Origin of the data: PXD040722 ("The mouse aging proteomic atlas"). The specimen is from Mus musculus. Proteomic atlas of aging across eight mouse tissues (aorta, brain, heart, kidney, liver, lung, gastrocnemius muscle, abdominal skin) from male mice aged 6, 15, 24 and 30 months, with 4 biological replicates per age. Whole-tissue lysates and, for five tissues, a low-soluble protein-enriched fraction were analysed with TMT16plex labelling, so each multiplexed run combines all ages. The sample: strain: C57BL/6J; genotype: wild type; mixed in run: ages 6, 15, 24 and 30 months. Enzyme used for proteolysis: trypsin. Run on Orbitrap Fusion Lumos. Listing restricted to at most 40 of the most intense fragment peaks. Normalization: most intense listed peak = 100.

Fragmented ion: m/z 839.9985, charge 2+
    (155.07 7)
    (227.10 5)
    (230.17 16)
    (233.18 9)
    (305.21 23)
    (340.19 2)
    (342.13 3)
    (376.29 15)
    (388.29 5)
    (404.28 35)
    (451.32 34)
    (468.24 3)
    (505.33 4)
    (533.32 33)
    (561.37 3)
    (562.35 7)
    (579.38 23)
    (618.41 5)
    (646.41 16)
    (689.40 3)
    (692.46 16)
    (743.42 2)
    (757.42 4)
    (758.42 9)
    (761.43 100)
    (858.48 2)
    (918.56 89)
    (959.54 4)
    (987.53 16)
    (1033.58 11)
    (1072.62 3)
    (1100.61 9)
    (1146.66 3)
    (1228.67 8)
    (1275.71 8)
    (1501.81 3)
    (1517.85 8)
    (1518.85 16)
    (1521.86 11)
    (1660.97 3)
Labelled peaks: {"451.32": "y1 +K[TMTpro]", "579.38": "y2 +Q", "692.46": "y3 +I", "918.56": "y5 +PE", "1033.58": "y6 +D", "1146.66": "y7 +I", "1275.71": "y8 +E", "404.28": "b1 +[TMTpro]-V", "533.32": "b2 +E", "646.41": "b3 +I", "761.43": "b4 +D", "858.48": "b5 +P", "987.53": "b6 +E", "1100.61": "b7 +I", "1228.67": "b8 +Q", "561.37": "y2-H2O", "562.35": "y2-NH3", "743.42": "b4-H2O", "376.29": "a1", "505.33": "a2", "618.41": "a3", "959.54": "a6", "1072.62": "a7", "227.10": "PE internal", "340.19": "PEI internal", "342.13": "DPE internal", "468.24": "PEIQ internal", "305.21": "intact tag"}
Best candidate: [TMTpro]-VEIDPEIQK[TMTpro], favoured; or [TMTpro]-VELDPEIQK[TMTpro], outside chance
Mass alone cannot separate the I and L versions.
Observed mass: 1677.982 Da